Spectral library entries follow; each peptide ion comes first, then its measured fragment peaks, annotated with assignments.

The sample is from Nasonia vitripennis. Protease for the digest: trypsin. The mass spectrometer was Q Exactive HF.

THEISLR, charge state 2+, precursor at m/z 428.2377
<peaks>
(86.097, 100.0) (imm. L/I)
(359.028, 81.9)
(377.713, 67.9) (y6++)
(239.113, 63.6) (b2)
(617.359, 61.8) (y5)
(129.102, 44.6)
(175.118, 40.4) (y1)
(110.071, 39.1) (imm. H)
(488.317, 35.1) (y4)
(84.081, 34.5)
(72.081, 28.8)
(195.088, 28.6)
(70.066, 28.2)
(98.984, 28.2)
(147.112, 24.2)
(258.186, 22.6)
(208.953, 21.8)
(120.081, 20.8)
(136.076, 19.5)
(222.086, 19.2)
(167.093, 18.0)
(185.165, 16.3)
(173.129, 15.7)
(87.056, 14.4)
(102.055, 14.2) (imm. E)
(91.058, 13.9)
(167.056, 12.9)
(130.086, 12.5)
(368.157, 12.5) (b3)
(375.234, 12.2) (y3)
(419.232, 11.6) (precursor-H2O++)
(88.040, 11.4)
(84.045, 7.0) (imm. E-H2O)
(166.061, 6.9)
(173.092, 6.9)
(200.139, 6.3)
(341.018, 6.3)
(211.119, 5.9) (a2)
(112.087, 5.6) (imm. R-NH3)
(213.159, 5.3)
</peaks>
Assignment confidence: 0.99

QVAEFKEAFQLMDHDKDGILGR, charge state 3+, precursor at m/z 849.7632
<peaks>
(844.090, 100.0) (precursor-NH3+++)
(843.763, 41.1) (precursor-H2O+++)
(1160.579, 34.4) (y20++)
(1362.700, 30.3)
(200.139, 27.2) (a2)
(515.330, 23.8) (y5)
(1125.560, 21.9) (y10)
(1060.535, 21.0) (y18++)
(922.951, 19.0) (y16++)
(505.772, 18.4) (y9++)
(986.998, 15.8) (y17++)
(183.113, 14.6)
(758.455, 14.3) (y7)
(1010.540, 13.9) (y9)
(718.875, 13.5)
(873.481, 13.3) (y8)
(858.434, 12.5) (y15++)
(774.386, 11.5)
(838.084, 11.5)
(228.134, 11.5) (b2)
(845.409, 11.0)
(1125.064, 9.9) (y19++)
(201.123, 9.4)
(175.119, 9.2) (y1)
(630.360, 8.5) (y6)
(823.412, 8.5)
(201.087, 8.2) (internal AE)
(1256.605, 7.9) (y11)
(411.187, 7.8) (b4-NH3)
(244.166, 7.7)
(1457.806, 7.3)
(1126.039, 7.2)
(807.410, 7.2)
(875.377, 7.1)
(685.354, 7.1) (y12++)
(1152.068, 6.9) (y20-NH3++)
(1369.681, 6.8) (y12)
(774.041, 6.6)
(229.117, 6.4)
(282.144, 6.4) (b3-NH3)
</peaks>
Assignment confidence: 0.99

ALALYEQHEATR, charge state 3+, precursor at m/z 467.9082
<peaks>
(157.133, 100.0) (a2)
(129.102, 97.6)
(185.165, 90.1)
(136.076, 89.3) (imm. Y)
(201.123, 80.5)
(110.071, 51.2) (imm. H)
(120.081, 48.7)
(175.119, 45.3) (y1)
(185.129, 42.1) (b2)
(147.113, 39.8)
(219.115, 38.4)
(517.239, 37.5) (y8++)
(940.488, 31.9)
(705.376, 29.5)
(529.339, 28.4)
(692.401, 26.3)
(193.097, 26.2)
(435.178, 25.6)
(776.358, 24.1)
(130.086, 23.4)
(530.335, 21.2)
(823.415, 20.5)
(613.303, 20.0) (y5)
(609.294, 19.9) (y10++)
(155.117, 19.9)
(180.101, 19.0)
(470.748, 18.9)
(187.144, 18.5)
(195.087, 18.0)
(233.164, 17.7)
(676.316, 17.4)
(870.410, 16.6) (y7)
(741.492, 16.5)
(741.358, 16.4) (y6)
(628.413, 16.3)
(691.392, 16.2)
(520.287, 16.0)
(215.138, 15.8)
(213.160, 14.6)
(594.297, 14.2)
</peaks>
Assignment confidence: 0.99